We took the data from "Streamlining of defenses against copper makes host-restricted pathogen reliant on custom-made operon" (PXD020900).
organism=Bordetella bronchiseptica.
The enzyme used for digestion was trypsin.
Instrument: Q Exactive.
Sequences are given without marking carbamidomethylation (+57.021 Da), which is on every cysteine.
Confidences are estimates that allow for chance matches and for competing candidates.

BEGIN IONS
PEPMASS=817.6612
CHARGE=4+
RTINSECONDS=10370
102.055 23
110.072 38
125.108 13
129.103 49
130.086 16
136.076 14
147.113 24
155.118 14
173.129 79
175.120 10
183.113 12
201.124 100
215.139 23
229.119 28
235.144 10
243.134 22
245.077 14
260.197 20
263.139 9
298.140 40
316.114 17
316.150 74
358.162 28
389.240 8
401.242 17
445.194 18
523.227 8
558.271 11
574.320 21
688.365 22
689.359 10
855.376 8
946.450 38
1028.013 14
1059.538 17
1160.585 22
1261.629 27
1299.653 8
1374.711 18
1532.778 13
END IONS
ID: LSDIELDEAVKPSNSHSALTTLEENGQEIK (99%)
Modifications: none | Theoretical neutral mass: 3266.6154 Da | Precursor mass error: +0.1 ppm | Protein: Peroxidase (BB2478, A0A0H3LMA6) | Taxon: Bordetella bronchiseptica | Measured neutral mass: 3266.616 Da | Order not shown by the fragments: L1-S2, I4-K11, P12-H16, S17-A18, G26-Q27
Peaks accounted for: immonium E 102.055; immonium H 110.072; y1-H2O 129.103; y1-NH3 130.086; y1 147.113; a2 173.129; b2-H2O 183.113; b2 201.124; int. LT 215.139; int. DI 229.119; int. IE 243.134; int. DE 245.077; y2 260.197; b3-H2O 298.140; int. DEA 316.114; b3 316.150; int. DIE 358.162; y3 389.240; int. SDIE 445.194; int. PSNSH 523.227; y5 574.320; y6 688.365; y8 946.450; y19²⁺ 1028.013; y9 1059.538; y10 1160.585; y11 1261.629; y12 1374.711; y14 1532.778